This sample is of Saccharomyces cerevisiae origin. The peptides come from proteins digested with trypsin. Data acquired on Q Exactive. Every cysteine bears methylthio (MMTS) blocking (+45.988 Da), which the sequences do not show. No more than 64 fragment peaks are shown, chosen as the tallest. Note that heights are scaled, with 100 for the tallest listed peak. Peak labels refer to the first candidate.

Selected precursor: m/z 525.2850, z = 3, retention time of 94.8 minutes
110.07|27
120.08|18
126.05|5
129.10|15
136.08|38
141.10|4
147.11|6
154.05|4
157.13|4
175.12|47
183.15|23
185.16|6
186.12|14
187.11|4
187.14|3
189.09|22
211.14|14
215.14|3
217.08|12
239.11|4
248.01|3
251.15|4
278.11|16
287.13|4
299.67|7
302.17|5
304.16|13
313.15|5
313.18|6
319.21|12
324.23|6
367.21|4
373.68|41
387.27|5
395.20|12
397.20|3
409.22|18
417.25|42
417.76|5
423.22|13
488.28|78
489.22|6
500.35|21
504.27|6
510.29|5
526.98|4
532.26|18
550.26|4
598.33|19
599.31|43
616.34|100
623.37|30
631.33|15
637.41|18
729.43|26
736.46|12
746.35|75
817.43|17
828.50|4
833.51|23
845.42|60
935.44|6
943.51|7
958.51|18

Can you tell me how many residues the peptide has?
Number of residues: 14.

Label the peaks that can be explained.
175.12 = y1 +R, 304.16 = y2 +E, 417.25 = y3 +I, 488.28 = y4 +A, 616.34 = y5 +Q, 729.43 = y6 +L, 828.50 = y7 +V, 943.51 = y8 +D, 395.20 = b4, 532.26 = b5 +H, 631.33 = b6 +V, 746.35 = b7 +D, 373.68 = b7++, 845.42 = b8 +V, 423.22 = b8++, 958.51 = b9 +L, 287.13 = y2-NH3, 598.33 = y5-H2O, 599.31 = y5-NH3, 299.67 = y5-H2O++, 367.21 = a4, 504.27 = a5, 817.43 = a8, 251.15 = LH internal, 313.18 = LQA internal, 489.22 = HHVD internal, 110.07 = H immonium

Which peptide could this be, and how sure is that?
SGLHHVDVLQAIER - near certain

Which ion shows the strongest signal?
mz=616.34; ion=y5; description=the last 5 residues (QAIER), charge 1+